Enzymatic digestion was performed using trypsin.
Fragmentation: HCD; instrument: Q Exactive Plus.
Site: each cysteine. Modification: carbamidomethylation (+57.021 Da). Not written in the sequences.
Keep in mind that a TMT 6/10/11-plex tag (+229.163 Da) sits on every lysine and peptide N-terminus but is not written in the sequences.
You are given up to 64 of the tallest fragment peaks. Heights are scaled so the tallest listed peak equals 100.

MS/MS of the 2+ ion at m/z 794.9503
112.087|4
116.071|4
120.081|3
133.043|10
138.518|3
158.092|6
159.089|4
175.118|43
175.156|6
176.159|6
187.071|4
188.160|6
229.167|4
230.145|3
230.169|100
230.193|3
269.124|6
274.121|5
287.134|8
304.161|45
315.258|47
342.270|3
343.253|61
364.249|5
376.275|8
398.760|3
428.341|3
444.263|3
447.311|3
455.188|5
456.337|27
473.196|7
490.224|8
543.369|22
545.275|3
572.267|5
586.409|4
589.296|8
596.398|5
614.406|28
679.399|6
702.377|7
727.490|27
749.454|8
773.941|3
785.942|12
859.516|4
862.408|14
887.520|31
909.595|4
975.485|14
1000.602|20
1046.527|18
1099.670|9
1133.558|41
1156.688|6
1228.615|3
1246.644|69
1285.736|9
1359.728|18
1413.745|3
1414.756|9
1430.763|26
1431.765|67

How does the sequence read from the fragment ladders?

The 2+ precursor at m/z 794.9503 corresponds to a neutral mass of 1587.886 Da.

In the y series, reading runs from the C-terminus and begins at water plus a proton (19.018):
y1 175.118: +156.100 = R
y2 304.161: +129.043 = E
y 490.224: +186.063 = a gap consistent with W, or A + D, or E + G
y 589.296: +99.072 = V
y 702.377: +113.081 = L/I
y 862.408: +160.031 = C(+57.02)
y 975.485: +113.077 = L/I
y 1046.527: +71.042 = A
y 1133.558: +87.031 = S
y 1246.644: +113.086 = L/I
What remains between the final y ion and the whole peptide (MH+)? 342.25 = L/I with the terminal +229.16

b series, reading in from the N-terminus, initial value a proton (1.007):
b1 343.253: +342.246 = L/I with the terminal +229.16
b2 456.337: +113.084 = L/I
b3 543.369: +87.032 = S
b4 614.406: +71.037 = A
b5 727.490: +113.084 = L/I
b6 887.520: +160.030 = C(+57.02)
b7 1000.602: +113.082 = L/I
b8 1099.670: +99.068 = V
b9 1156.688: +57.018 = G
b10 1285.736: +129.048 = E
Remaining mass between the last b ion and MH+ - H2O: 285.15 = a gap consistent with E + R, or V + W

Match = ILSAICIVGEER, mass (calc.) = 1587.886 Da. The ladders do not distinguish L from I.

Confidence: 99%
Fragment matches: 112.087 is immonium R-NH3, 133.043 is immonium C(cam), 158.092 is y1-NH3, 175.118 is y1, 187.071 is GE internal, 230.169 is tag ion, 274.121 is IC internal, 287.134 is y2-NH3, 304.161 is y2, 315.258 is a1, 343.253 is b1, 428.341 is a2, 456.337 is b2, 473.196 is y4-NH3, 490.224 is y4, 543.369 is b3, 572.267 is y5-NH3, 586.409 is a4, 589.296 is y5, 596.398 is b4-H2O, 614.406 is b4, 702.377 is y6, 727.490 is b5, 785.942 is parent-H2O++, 862.408 is y7, 887.520 is b6, 975.485 is y8, 1000.602 is b7, 1046.527 is y9, 1099.670 is b8, 1133.558 is y10, 1156.688 is b9, 1246.644 is y11, 1285.736 is b10